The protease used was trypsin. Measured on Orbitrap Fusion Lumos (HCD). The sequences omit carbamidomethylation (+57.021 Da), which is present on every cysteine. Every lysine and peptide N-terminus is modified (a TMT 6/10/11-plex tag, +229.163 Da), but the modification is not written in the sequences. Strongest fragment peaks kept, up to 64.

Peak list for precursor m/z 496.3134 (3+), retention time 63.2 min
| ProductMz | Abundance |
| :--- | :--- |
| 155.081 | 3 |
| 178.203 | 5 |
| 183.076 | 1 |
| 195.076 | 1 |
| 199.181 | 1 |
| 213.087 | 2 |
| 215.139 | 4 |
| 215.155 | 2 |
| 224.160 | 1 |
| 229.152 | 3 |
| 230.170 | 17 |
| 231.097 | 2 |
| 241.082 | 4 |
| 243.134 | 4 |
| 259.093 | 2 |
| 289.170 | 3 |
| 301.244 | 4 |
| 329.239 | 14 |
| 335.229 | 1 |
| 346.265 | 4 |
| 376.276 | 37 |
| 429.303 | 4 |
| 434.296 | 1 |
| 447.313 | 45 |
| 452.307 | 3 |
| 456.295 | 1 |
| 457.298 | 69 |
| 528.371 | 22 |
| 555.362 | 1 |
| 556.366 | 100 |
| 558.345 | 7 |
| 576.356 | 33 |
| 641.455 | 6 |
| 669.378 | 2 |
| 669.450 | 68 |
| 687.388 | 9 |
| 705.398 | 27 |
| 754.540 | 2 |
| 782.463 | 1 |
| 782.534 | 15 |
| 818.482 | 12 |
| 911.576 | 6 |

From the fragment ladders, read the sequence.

The precursor at m/z 496.3134, charge 3+, has a neutral mass of 1485.918 Da.

y fragments, read from the C-terminus, starting with one water and one proton (19.018):
y1 376.276: +357.258 = K(+229.16)
y2 447.313: +71.037 = A
y3 576.356: +129.043 = E
y4 705.398: +129.042 = E
y5 818.482: +113.084 = L/I
Gap between the last y ion and the whole peptide (MH+): 668.44 = a stretch of undetermined residues

The b series is read from the N-terminus and starts from a proton (1.007):
b1 329.239: +328.232 = V with the terminal +229.16
b2 457.298: +128.059 = Q
b3 556.366: +99.068 = V
b4 669.450: +113.084 = L/I
b5 782.534: +113.084 = L/I
b6 911.576: +129.042 = E
Between the last b ion and the whole peptide (MH+ - H2O): 557.34 = a stretch of undetermined residues

Sequence matched: VQVLLEEAK (theoretical mass 1485.917 Da). The masses do not tell L from I, so that choice is not read from the ladders.

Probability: 0.99
Peaks accounted for:
ion	m/z
y1	376.276
y2	447.313
y2 2+	224.160
y3	576.356
y4	705.398
y5	818.482
b1	329.239
b2	457.298
b3	556.366
b4	669.450
b5	782.534
b6	911.576
y3-H2O	558.345
y4-H2O	687.388
a1	301.244
a2	429.303
a3	528.371
a4	641.455
a5	754.540
LE-CO internal	215.139
EE-CO internal	231.097
EE-H2O internal	241.082
LE internal	243.134
EE internal	259.093
whole tag	230.170